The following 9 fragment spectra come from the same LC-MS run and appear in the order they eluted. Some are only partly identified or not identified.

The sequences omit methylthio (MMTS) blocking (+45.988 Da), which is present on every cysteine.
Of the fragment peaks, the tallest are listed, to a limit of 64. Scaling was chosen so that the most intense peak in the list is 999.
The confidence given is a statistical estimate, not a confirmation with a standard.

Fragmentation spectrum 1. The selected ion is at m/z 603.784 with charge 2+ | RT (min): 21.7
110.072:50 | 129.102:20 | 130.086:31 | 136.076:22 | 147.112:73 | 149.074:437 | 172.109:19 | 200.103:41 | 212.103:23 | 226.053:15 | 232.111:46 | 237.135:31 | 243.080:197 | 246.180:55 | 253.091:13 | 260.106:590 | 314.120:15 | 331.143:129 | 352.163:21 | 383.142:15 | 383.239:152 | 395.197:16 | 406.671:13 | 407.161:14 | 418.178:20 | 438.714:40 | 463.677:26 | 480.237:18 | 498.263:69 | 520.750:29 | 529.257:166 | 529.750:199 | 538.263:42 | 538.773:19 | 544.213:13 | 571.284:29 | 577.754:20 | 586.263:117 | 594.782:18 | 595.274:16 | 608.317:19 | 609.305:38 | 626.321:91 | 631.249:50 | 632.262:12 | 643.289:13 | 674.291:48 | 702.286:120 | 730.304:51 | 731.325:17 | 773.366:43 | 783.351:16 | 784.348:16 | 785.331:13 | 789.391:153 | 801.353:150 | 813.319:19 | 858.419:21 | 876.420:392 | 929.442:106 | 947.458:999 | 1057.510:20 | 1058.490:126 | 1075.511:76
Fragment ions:
110.072 immonium H
129.102 y1-H2O+
130.086 y1-NH3+
136.076 immonium Y
147.112 y1+
172.109 internal-QA-CO
200.103 internal-QA
232.111 a2+
237.135 internal-HV
243.080 b2-NH3+
246.180 y2+
253.091 internal-DH
260.106 b2+
314.120 b3-NH3+
331.143 b3+
352.163 internal-DHV
383.239 y3+
395.197 y6++
418.178 b4+
438.714 y7++
498.263 y4+
529.257 y9-H2O++
529.750 y9-NH3++
538.263 y9++
544.213 internal-YQDH
594.782 prec-H2O++
595.274 prec-NH3++
608.317 y5-H2O+
609.305 y5-NH3+
626.321 y5+
789.391 y6+
858.419 y7-H2O+
876.420 y7+
929.442 y8-H2O+
947.458 y8+
1057.510 y9-H2O+
1058.490 y9-NH3+
1075.511 y9+
Sequence: MQASYQDHVK
Match confidence: very strong, 99%
Monoisotopic mass: 1205.5499 Da
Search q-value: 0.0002
Neutral mass: 1205.553 Da

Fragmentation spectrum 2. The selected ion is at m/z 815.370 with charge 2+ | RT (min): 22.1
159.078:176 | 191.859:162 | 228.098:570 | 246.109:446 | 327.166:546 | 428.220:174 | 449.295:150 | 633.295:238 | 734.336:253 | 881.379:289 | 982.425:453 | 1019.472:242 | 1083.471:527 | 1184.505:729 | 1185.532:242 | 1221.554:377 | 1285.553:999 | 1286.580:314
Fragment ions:
159.078 b2+
228.098 b3-H2O+
246.109 b3+
327.166 b4-H2O+
428.220 b5-H2O+
633.295 y7+
734.336 y8+
881.379 y9+
982.425 y10+
1019.472 y11-CH4SO+
1083.471 y11+
1184.505 y12+
1285.553 y13+
Sequence: SASVTTTTM[Oxidation]TGGGGEEK
Match confidence: very strong, 99%
Monoisotopic mass: 1628.7199 Da
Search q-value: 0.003
Neutral mass: 1628.725 Da

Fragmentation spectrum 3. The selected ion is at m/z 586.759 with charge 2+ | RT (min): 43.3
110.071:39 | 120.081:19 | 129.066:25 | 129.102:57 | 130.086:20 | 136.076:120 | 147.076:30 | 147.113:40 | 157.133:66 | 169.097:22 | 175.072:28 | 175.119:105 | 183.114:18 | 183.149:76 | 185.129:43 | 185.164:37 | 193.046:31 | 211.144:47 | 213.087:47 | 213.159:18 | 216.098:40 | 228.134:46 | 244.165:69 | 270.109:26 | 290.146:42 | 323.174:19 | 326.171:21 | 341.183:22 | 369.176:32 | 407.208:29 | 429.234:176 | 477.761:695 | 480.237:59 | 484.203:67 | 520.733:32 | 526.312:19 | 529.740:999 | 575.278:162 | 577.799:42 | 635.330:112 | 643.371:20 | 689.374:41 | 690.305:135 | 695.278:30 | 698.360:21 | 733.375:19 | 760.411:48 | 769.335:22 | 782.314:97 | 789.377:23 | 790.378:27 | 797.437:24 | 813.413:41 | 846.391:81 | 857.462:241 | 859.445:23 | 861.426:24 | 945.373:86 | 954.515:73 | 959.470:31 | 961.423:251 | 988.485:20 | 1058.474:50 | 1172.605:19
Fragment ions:
129.066 b2+
129.102 y1-H2O+
130.086 y1-NH3+
136.076 immonium Y
147.113 y1+
228.134 b3+
695.278 y6+
782.314 y7+
945.373 y8+
Sequence: AGVYSACQEAK
Match confidence: strong, 90%
Monoisotopic mass: 1171.5002 Da
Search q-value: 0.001
Neutral mass: 1171.503 Da

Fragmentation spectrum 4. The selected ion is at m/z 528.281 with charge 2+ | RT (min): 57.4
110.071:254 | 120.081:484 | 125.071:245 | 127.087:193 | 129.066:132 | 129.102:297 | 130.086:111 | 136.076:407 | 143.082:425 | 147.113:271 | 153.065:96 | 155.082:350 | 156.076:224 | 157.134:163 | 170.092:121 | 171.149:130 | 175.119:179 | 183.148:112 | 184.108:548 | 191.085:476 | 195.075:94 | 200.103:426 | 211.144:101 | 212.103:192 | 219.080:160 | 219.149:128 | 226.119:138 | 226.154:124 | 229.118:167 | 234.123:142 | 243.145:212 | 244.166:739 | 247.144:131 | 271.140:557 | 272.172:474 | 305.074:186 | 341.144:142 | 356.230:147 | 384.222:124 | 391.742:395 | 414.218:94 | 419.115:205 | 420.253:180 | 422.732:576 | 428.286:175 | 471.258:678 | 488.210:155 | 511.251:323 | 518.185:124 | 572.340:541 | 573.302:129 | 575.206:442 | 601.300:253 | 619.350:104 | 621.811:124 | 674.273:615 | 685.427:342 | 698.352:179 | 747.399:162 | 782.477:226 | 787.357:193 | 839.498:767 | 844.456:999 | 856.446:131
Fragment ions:
120.081 immonium F
129.102 y1-H2O+
130.086 y1-NH3+
147.113 y1+
184.108 a2+
195.075 b2-NH3+
212.103 b2+
226.154 y2-H2O+
244.166 y2+
341.144 internal-PQD
414.218 y7-NH3++
422.732 y7++
471.258 y8++
488.210 internal-PQDF
601.300 internal-PQDFL
619.350 y5+
698.352 internal-PPQDFL
747.399 y6+
844.456 y7+
Sequence: NPPQDFLPK
Match confidence: very strong, 99%
Monoisotopic mass: 1054.5447 Da
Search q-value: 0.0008
Neutral mass: 1054.547 Da

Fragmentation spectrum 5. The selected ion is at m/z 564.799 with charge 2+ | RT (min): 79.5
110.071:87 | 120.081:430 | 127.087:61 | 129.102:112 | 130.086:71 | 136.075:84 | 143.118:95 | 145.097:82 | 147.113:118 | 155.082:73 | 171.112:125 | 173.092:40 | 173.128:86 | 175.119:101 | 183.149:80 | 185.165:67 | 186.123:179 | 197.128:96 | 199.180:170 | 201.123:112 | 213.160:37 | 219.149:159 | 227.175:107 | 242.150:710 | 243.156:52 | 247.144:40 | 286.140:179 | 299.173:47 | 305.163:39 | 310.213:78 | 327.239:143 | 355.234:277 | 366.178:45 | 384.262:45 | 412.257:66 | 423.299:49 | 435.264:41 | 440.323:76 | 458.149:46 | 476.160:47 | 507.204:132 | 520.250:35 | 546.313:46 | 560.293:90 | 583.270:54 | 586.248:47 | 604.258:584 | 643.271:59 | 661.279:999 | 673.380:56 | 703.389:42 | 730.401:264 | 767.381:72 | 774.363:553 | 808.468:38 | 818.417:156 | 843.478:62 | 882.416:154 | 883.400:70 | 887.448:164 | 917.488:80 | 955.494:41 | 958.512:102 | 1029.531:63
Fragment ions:
127.087 internal-GP-CO
129.102 y1-H2O+
130.086 y1-NH3+
143.118 internal-LG-CO
147.113 y1+
155.082 internal-GP
171.112 internal-LG
186.123 y2-H2O+
199.180 internal-LL-CO
227.175 internal-LL
242.150 b3+
327.239 a4+
355.234 b4+
507.204 y5+
604.258 y6+
661.279 y7+
774.363 y8+
887.448 y9+
Sequence: GALLLGPPGCGK
Match confidence: very strong, 99%
Monoisotopic mass: 1127.5831 Da
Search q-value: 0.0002
Neutral mass: 1127.583 Da

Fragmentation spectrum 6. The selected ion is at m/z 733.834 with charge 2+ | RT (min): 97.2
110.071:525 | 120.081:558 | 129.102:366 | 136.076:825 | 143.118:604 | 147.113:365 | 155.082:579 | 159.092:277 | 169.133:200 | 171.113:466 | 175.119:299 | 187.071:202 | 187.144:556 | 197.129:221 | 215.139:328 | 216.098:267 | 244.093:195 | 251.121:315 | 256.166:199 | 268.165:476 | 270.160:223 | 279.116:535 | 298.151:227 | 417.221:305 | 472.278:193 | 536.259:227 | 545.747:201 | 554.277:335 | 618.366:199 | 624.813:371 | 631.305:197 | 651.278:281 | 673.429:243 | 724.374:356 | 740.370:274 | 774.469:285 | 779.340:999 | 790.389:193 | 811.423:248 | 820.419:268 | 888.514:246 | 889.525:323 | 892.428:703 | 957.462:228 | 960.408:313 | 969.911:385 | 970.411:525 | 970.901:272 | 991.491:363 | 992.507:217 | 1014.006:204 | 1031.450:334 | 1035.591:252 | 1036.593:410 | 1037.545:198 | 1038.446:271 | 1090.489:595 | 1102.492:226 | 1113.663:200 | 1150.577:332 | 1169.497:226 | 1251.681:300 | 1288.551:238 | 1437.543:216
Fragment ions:
159.092 immonium W
169.133 a2+
175.119 y1+
197.129 b2+
790.389 y6+
1038.446 y8+
1169.497 y9+
Sequence: VPTMCVDWSNIR
Match confidence: strong, 90%
Monoisotopic mass: 1465.6516 Da
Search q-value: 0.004
Neutral mass: 1465.653 Da

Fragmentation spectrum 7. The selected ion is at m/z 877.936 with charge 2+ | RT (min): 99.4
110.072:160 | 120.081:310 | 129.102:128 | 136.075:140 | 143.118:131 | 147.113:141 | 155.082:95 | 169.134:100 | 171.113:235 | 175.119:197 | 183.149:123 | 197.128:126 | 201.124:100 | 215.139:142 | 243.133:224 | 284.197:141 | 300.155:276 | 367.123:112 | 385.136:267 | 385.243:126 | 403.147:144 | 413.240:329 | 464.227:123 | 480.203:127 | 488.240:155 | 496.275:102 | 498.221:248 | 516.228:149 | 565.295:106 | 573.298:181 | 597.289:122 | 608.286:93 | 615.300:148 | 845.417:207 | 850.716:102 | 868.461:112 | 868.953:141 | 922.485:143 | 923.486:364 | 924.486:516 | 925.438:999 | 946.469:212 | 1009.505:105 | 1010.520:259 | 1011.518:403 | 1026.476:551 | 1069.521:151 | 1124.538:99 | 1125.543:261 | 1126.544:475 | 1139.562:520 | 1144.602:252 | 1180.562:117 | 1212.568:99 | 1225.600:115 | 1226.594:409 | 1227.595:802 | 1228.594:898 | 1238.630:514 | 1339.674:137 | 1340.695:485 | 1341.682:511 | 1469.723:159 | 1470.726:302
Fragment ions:
110.072 immonium H
120.081 immonium F
175.119 y1+
597.289 b6+
868.953 prec-H2O++
Sequence: [Gln->pyro-Glu]-QVSLADSLNHAVGFASR
Match confidence: weak, 55%
Other contenders: MGPAGSKGEPGTMGPPGVK (very weak, 10%)
The evidence is split between these peptides.
Neutral mass: 1753.857 Da

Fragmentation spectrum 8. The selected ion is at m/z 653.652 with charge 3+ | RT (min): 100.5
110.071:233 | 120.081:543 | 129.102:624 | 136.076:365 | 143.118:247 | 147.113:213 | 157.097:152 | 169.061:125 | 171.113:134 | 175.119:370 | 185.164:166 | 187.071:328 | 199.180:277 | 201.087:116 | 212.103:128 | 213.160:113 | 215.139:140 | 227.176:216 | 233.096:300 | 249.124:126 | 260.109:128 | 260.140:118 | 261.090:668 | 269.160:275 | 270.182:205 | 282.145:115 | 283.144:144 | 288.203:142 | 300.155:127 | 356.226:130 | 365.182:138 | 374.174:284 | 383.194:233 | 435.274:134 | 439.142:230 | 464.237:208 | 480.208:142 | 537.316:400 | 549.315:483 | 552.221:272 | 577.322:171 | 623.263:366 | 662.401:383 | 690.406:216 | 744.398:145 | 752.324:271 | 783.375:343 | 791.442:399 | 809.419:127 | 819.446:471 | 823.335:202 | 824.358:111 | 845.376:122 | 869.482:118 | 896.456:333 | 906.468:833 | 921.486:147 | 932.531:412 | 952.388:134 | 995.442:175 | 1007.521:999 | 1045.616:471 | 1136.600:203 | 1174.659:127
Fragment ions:
110.071 immonium H
129.102 a2+
157.097 b2+
175.119 y1+
270.182 b3+
439.142 y3+
552.221 y4+
623.263 y5+
690.406 b7-H2O+
823.335 y7+
845.376 y15++
952.388 y8+
1136.600 b11+
Sequence: GVLLSTHDLAEAEALCDR
Match confidence: strong, 90%
Monoisotopic mass: 1957.9237 Da
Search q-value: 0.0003
Neutral mass: 1957.934 Da

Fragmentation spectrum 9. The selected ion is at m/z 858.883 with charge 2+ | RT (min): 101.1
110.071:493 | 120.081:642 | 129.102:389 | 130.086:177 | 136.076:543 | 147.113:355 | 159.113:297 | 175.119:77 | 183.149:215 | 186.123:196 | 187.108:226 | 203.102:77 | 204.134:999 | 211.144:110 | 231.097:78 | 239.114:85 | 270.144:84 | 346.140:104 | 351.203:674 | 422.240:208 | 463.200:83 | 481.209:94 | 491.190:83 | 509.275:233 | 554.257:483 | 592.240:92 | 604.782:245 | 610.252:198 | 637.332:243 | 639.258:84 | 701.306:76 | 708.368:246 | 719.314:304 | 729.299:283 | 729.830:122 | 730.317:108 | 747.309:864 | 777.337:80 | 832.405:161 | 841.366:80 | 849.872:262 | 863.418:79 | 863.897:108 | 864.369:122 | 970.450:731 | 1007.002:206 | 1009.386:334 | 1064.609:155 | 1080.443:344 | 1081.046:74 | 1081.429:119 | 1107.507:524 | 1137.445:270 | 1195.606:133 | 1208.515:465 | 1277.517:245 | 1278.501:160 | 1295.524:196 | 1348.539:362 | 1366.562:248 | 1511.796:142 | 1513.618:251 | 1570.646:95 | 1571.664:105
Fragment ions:
110.071 immonium H
120.081 immonium F
129.102 y1-H2O+
130.086 y1-NH3+
136.076 immonium Y
147.113 y1+
186.123 y2-H2O+
187.108 y2-NH3+
204.134 y2+
239.114 internal-TH
346.140 b3+
351.203 y3+
422.240 y4+
491.190 b4-H2O+
509.275 y5+
554.257 y11++
592.240 b5-H2O+
604.782 y12++
610.252 b5+
637.332 y7+
639.258 b12-H2O++
708.368 y8+
719.314 a6+
729.299 b6-H2O+
729.830 y14++
747.309 b6+
849.872 prec-H2O++
970.450 y10+
1009.386 b8+
1107.507 y11+
1137.445 b10+
1277.517 b12-H2O+
1278.501 b12-NH3+
1295.524 b12+
1348.539 b13-H2O+
1366.562 b13+
1513.618 b14+
1570.646 b15+
Sequence: [Gln->pyro-Glu]-QFSYTHICAGASAFGK
Match confidence: very strong, 99%
Monoisotopic mass: 1715.7436 Da
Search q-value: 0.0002
Neutral mass: 1715.751 Da

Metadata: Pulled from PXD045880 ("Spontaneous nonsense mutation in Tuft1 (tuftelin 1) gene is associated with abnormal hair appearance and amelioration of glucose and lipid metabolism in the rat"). The sample material stems from Rattus norvegicus. Sample details: strain: BXH6 recombinant inbred; material: liver; genotype: Tuft1 nonsense mutant. The protease used was trypsin. Instrument: Orbitrap Exploris 480 (fragmentation by HCD).